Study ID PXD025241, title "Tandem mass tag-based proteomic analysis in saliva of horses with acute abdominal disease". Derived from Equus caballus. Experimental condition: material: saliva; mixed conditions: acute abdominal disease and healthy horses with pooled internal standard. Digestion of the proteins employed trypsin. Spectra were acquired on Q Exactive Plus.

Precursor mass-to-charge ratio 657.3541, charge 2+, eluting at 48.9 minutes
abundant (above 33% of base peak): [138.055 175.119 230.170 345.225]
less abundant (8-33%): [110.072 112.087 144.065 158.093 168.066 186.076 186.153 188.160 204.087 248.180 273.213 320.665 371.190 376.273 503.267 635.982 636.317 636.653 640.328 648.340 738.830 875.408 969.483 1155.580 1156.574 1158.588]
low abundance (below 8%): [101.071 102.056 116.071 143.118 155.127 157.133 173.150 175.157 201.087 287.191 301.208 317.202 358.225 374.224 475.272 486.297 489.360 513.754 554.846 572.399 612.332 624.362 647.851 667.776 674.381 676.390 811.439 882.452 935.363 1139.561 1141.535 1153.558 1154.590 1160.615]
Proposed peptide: (tmt)-GSEHTIDGIR
Confidence: almost certain, 99%
Could also be: n/a
Mods: a TMT 6/10/11-plex tag on the N-terminus; Share of listed intensity explained: 45%; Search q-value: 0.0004; Protein match: Carbonic anhydrase (CA6, B7X749); Measured neutral mass: 1312.694 Da
Explained peaks:
175.119,y1
345.225,y3
674.381,y6
811.439,y7
287.191,b1
374.224,b2
503.267,b3
640.328,b4
371.190,b5^2
969.483,b7
513.754,b8^2
158.093,y1-17
475.272,a3
612.332,a4
648.340,precursor-18^2
102.056,E immonium
110.072,H immonium
112.087,R-17 immonium
230.170,tag ion